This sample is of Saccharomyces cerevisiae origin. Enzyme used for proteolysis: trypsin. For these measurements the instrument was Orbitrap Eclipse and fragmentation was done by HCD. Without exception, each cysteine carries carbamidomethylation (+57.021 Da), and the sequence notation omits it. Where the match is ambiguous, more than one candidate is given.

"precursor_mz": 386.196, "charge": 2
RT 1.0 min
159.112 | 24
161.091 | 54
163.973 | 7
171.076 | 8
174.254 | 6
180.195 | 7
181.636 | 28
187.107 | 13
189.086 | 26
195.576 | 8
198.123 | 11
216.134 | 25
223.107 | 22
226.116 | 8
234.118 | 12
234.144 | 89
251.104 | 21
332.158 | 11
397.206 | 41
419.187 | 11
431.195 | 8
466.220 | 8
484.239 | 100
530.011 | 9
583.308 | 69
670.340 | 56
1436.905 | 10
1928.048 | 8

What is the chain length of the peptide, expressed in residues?
Peptide length = 7 residues.

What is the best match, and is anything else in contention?
TSVSYSK
How sure: 0.99

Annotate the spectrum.
234.144,y2
397.206,y3
484.239,y4
583.308,y5
670.340,y6
189.086,b2
216.134,y2-18
171.076,b2-18
161.091,a2
159.112,internal-SV-28
187.107,internal-SV
223.107,internal-SY-28
251.104,internal-SY

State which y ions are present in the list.
y2, y3, y4, y5 and y6.

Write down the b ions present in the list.
b2.

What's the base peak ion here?
That's y4 at m/z 484.239, in other words the last 4 residues (SYSK), charge 1+.